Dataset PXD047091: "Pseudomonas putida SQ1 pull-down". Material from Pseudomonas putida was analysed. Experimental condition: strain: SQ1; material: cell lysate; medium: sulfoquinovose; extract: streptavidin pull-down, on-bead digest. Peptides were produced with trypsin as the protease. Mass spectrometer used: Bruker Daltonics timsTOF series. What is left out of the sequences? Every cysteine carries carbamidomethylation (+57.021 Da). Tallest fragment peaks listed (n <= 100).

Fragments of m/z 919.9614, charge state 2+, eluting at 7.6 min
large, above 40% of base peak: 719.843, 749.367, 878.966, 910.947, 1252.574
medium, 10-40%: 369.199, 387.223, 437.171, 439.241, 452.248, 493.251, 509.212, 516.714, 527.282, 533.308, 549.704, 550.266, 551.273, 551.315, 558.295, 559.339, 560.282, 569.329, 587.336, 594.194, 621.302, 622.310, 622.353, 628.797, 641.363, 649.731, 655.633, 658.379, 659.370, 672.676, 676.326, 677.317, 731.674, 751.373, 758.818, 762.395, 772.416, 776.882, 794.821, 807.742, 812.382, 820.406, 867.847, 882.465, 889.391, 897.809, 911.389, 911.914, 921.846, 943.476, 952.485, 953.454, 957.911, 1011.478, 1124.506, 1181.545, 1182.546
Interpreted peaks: 1252.574 (y16), 910.947 (p-H2O(2+)), 749.367 (y9), 719.843 (y18(2+)), 569.329 (b6-H2O), 493.251 (y5), 559.339 (a6), 772.416 (b9), 621.302 (y7), 658.379 (b7), 587.336 (b6), 676.326 (y17(2+)), 1181.545 (y15), 1124.506 (y14), 550.266 (y6), 953.454 (y11), 387.223 (SISV internal), 943.476 (b12)
Suggested sequence: SISISVAGGGGGFGAAGGFGGR
Match confidence: 0.99
Calculated mass: 1837.9071 Da
Error: +0.6 ppm
Protein's organism: Homo sapiens
Neutral mass: 1837.908 Da